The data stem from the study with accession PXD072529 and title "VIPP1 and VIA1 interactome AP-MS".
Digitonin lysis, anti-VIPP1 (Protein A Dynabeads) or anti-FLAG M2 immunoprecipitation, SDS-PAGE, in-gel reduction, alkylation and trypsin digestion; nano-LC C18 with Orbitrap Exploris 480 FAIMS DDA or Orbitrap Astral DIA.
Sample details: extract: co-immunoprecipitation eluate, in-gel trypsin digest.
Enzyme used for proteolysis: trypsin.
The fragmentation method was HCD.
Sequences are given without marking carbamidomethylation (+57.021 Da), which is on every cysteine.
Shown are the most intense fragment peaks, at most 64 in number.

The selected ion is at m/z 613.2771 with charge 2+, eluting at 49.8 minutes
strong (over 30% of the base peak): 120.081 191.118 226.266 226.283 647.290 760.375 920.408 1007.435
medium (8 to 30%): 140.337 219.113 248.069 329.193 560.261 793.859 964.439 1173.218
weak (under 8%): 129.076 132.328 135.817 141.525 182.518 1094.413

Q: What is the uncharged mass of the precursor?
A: A neutral mass of 1224.540 Da follows from (m/z − 1.00728) × 2.

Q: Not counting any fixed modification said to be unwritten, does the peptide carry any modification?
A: None.

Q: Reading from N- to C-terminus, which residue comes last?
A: Arginine [R].

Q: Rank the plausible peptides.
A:
1) AFSCISACGPR, 0.99

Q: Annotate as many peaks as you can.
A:
1007.435  y9
647.290  y6
760.375  y7
191.118  a2
120.081  imm F
920.408  y8
219.113  b2
248.069  internal-SC
560.261  y5
329.193  y3

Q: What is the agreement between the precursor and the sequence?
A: The calculated value is m/z 613.2763, and the resulting error is +1.4 ppm.

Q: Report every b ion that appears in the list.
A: b2.

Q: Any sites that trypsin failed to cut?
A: Zero.